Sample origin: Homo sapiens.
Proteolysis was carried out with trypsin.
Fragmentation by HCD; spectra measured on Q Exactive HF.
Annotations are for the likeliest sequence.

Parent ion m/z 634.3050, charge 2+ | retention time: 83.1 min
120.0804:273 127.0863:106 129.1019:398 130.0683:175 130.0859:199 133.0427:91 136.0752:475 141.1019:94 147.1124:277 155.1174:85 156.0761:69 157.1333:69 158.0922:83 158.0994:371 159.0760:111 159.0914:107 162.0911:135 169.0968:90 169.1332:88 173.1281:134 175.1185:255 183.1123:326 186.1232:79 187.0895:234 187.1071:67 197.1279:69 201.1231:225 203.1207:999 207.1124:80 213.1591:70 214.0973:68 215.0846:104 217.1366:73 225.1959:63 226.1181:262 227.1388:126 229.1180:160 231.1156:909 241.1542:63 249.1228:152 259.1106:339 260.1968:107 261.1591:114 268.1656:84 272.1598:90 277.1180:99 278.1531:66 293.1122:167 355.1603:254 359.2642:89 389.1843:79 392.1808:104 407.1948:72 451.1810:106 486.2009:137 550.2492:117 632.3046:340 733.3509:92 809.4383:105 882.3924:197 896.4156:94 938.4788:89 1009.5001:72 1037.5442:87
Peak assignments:
| m/z | ion |
|---|---|
| 147.11 | y1 |
| 278.15 | y2 |
| 407.19 | y3 |
| 632.30 | y5 |
| 896.42 | y7 |
| 1009.50 | y8 |
| 259.11 | b2 |
| 733.35 | b6 |
| 129.10 | y1-H2O |
| 130.09 | y1-NH3 |
| 389.18 | y3-H2O |
| 231.12 | a2 |
| 355.16 | int(PQE) |
| 486.20 | int(PQEM) |
| 136.08 | immonium Y |
Best hit: (+26.02)-TMLYTPQEMK
Assignment confidence: probable
Also possible: n/a
Theoretical neutral mass: 1266.5988 Da; Bonds covered: 7 of 9; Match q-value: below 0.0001; Precursor neutral mass: 1266.595 Da